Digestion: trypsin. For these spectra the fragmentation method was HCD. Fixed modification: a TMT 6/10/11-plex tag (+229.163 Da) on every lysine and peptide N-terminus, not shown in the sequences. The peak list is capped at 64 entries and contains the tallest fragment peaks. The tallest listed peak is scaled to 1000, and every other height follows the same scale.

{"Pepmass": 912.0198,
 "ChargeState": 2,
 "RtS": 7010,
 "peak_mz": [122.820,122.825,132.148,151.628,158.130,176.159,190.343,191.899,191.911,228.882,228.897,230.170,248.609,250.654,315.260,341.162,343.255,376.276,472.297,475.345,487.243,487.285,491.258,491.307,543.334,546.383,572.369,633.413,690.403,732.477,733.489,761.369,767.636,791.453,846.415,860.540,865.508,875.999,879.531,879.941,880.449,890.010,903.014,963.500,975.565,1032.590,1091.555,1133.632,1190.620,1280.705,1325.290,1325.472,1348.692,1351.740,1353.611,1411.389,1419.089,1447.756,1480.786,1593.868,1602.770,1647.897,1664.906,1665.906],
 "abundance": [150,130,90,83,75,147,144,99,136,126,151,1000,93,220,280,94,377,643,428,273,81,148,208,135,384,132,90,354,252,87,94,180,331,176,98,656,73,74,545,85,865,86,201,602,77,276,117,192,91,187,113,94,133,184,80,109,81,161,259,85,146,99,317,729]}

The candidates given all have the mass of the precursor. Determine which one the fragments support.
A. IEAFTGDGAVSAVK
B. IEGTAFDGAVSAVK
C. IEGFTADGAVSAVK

A, sequence IEAFTGDGAVSAVK. Matched b and y ions by option: 22 for A, 16 for B and 16 for C.

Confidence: confident
Identified fragments: 230.170 = tag ion, 860.540 = y7, 376.276 = y1, 963.500 = b7, 472.297 = b2, 543.334 = b3, 343.255 = b1, 633.413 = y4, 315.260 = a1, 1032.590 = y9, 475.345 = y2, 1480.786 = y13, 690.403 = b4, 903.014 = parent-H2O^2, 1133.632 = y10, 1280.705 = y11, 1351.740 = y12, 791.453 = b5, 1447.756 = b13, 1348.692 = b12, 546.383 = y3, 1091.555 = b9, 1190.620 = b10, 732.477 = y5, 975.565 = y8